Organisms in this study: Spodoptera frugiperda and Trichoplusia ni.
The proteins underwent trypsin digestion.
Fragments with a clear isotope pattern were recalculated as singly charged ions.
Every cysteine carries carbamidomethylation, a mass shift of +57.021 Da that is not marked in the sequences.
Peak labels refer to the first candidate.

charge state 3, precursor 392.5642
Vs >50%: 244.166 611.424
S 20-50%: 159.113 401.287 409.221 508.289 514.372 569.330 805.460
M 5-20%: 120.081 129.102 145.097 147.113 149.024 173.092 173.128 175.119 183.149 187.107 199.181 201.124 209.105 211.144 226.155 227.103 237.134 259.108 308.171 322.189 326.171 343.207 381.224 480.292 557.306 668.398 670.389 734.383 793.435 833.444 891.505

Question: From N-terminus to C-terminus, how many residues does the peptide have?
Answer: Length: 11 residues.

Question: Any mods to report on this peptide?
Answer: None to report.

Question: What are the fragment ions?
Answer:
y1 +K	147.113
y2 +P	244.166
y5 +PEV	569.330
y6 +V	668.398
y7 +H	805.460
b2 +VS	187.107
b5 +LAH	508.289
b8 +VPE	833.444
y1-H2O	129.102
y2-H2O	226.155
a2	159.113
a5	480.292
internal AHV	308.171
internal LAH	322.189
internal VPE	326.171
internal SLAH	409.221

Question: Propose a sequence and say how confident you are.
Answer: VSLAHVPEVPK
Est. probability: 0.99
Runners-up: none in contention

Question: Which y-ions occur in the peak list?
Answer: y1, y2, y5, y6 and y7.